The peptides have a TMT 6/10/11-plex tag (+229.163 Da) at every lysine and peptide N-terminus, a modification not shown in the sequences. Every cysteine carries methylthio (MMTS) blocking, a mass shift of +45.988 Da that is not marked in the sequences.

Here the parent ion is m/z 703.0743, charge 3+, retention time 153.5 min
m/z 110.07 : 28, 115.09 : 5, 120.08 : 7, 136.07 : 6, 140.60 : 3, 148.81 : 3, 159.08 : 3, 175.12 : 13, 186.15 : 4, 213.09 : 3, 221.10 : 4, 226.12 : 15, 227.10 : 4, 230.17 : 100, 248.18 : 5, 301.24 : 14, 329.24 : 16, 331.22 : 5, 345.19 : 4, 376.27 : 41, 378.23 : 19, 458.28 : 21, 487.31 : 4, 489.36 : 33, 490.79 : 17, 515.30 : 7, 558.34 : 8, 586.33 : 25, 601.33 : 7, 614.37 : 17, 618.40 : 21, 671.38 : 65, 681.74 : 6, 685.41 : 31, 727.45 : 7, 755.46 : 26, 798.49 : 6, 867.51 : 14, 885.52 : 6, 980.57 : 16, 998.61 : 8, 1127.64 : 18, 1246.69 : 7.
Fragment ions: 376.27 is y1, 489.36 is y2, 618.40 is y3, 755.46 is y4, 378.23 is y4 2+, 980.57 is y6, 490.79 is y6 2+, 329.24 is b1, 458.28 is b2, 586.33 is b3, 685.41 is b4, 798.49 is b5, 885.52 is b6, 998.61 is b7, 1127.64 is b8, 867.51 is b6-H2O, 301.24 is a1, 558.34 is a3, 226.12 is internal PQ, 227.10 is internal EP, 110.07 is H immonium, 230.17 is cleaved tag
Interpretation: VEQVLSLEPQHELK
How sure: 0.99
Monoisotopic mass: 2106.2090 Da
Intensity explained: 72%
Bonds covered: 12 of 13
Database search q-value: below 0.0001
Neutral mass: 2106.201 Da
Order not shown by the fragments: P9-Q10

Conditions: Species listed for the study: Mus musculus and Rattus norvegicus. Proteins were proteolysed with trypsin. The experiment used Q Exactive HF as its mass spectrometer.